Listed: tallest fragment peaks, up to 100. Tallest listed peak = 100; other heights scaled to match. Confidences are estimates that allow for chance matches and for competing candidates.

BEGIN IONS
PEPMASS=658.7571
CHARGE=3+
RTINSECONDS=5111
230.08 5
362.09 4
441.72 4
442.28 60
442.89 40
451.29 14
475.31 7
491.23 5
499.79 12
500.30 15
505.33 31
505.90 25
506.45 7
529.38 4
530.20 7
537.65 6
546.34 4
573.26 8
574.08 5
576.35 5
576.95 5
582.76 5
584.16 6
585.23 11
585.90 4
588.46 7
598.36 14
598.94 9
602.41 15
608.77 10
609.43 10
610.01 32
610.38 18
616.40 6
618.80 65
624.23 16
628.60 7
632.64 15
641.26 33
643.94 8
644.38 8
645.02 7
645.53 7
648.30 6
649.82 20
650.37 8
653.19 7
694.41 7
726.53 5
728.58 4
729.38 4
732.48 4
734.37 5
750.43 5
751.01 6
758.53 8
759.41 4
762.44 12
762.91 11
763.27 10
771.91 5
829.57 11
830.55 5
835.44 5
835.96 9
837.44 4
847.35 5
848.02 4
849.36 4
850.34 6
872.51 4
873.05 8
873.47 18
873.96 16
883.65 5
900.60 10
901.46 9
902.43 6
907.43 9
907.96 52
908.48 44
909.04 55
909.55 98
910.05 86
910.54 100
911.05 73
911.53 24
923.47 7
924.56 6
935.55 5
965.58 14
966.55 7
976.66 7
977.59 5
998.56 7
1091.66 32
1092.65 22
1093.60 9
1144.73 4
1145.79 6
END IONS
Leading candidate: (tmtpro)-GLLGIAFDK(tmtpro)K(tmtpro)
Confidence: 0.90
Also possible: n/a
Mods: a TMTpro tag on the N-terminus, a TMTpro tag on K9 and a TMTpro tag on K10
Elemental formula: C74[13C]21H159N15[15N]6O22
Calculated monoisotopic mass: 1973.2495 Da
Backbone bonds with an ion: 8 of 9
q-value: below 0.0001
Protein match: Glucose/Sorbosone dehydrogenase domain-containing protein (KY5_7990c, A0A291QN65)
Taxon: Streptomyces formicae
Measured neutral mass: 1973.249 Da
Annotation:
442.28: y2++
1091.66: b8
1092.65: b8 M+1
451.29: y1
762.44: b9++
499.79: y3++
829.57: b6
608.77: y5++
758.53: b5
998.56: y3
588.46: b3
976.66: b7
475.31: b2
1145.79: y4
750.43: y8++
977.59: b7 M+1
883.65: y2
830.55: b6 M+1
759.41: b5 M+1
362.09: b1

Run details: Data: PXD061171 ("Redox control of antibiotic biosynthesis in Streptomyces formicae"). The sample was prepared from Streptomyces formicae. Conditions of this sample: material: whole-cell biomass; medium: SFM agar; time: 5 days growth. The sample was digested using trypsin. The measurements used Orbitrap Eclipse as the mass spectrometer and CID for fragmentation. Fragment tolerance: 0.5 m/z.